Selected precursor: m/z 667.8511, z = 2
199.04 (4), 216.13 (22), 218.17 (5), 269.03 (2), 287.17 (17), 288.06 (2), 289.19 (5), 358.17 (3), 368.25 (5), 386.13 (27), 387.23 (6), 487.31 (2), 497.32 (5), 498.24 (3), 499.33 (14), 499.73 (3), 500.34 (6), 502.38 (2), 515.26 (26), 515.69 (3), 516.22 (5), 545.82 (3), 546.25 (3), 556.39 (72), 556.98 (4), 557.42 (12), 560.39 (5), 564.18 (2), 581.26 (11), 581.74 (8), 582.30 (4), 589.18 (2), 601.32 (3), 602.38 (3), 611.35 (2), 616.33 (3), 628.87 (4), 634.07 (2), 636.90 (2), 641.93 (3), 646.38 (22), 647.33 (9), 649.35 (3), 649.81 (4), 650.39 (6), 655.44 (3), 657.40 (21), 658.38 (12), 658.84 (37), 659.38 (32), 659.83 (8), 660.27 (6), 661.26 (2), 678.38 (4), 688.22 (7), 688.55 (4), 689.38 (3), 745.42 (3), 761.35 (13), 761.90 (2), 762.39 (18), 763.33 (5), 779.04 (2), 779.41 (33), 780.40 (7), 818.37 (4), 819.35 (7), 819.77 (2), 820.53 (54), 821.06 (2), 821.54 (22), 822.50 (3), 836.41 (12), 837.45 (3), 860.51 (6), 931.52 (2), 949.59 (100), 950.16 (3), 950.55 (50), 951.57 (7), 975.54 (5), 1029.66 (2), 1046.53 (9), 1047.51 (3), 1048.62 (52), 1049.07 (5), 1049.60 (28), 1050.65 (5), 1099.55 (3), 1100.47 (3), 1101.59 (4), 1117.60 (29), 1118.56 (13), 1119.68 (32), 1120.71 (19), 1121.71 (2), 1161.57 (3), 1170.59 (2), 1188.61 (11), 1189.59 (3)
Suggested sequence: NTAVEYTGPLAAK - 0.99
Mods: none; Chemical formula: C59H95N15O20; Monoisotopic mass: 1333.6878 Da; Error: -0.1 ppm; Matched intensity: 66%; Cleavages seen: 10 of 12; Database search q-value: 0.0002; Organism: Bifidobacterium longum
What each peak is: y9+ = 949.59; y6+ = 556.39; y8+ = 820.53; y10+ = 1048.62; precursor-H2O++ = 658.84; b7+ = 779.41; y11+ = 1119.68; b11+ = 1117.60; b4+ = 386.13; b5+ = 515.26; b2+ = 216.13; y7+ = 657.40; y11+ isotope = 1120.71; b7-NH3+ = 762.39; b3+ = 287.17; y5+ = 499.33; b7-H2O+ = 761.35; b11+ isotope = 1118.56; b8+ = 836.41; b12+ = 1188.61; b10+ = 1046.53; b7+ isotope = 780.40; b8-NH3+ = 819.35; a6+ = 650.39; b4+ isotope = 387.23; b5-H2O+ = 497.32; y2+ = 218.17; y3+ = 289.19; b7-NH3+ isotope = 763.33; b4-H2O+ = 368.25; b6+ = 678.38; b2-NH3+ = 199.04; y11-H2O+ = 1101.59; b8-H2O+ = 818.37; b8+ isotope = 837.45; a4+ = 358.17; b12+ isotope = 1189.59; b10+ isotope = 1047.51; b11-H2O+ = 1099.55; a5+ = 487.31; y9-H2O+ = 931.52; b12-H2O+ = 1170.59

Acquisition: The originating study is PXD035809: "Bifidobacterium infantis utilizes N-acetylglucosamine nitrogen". The study covers Bifidobacterium longum subsp. infantis and Bifidobacterium longum subsp. infantis ATCC 15697 = JCM 1222 = DSM 20088. Mid-exponential cell pellets, PBS-washed, lysed in SDS and sonicated; S-Trap reduction, alkylation and trypsin digestion; ZipTip C18 cleanup; Easy-nLC 1000 nanoLC on Orbitrap Fusion, label-free, PEAKS search with 15N as a variable modification. Experimental condition: strain: ATCC 15697 (UMA 272); material: cells; medium: modified MRS with L-cysteine 0.03% only; time: mid-exponential phase. Protease for the digest: trypsin. MS used: Orbitrap Fusion. Fragment masses are of low resolution, good to about 0.5 m/z.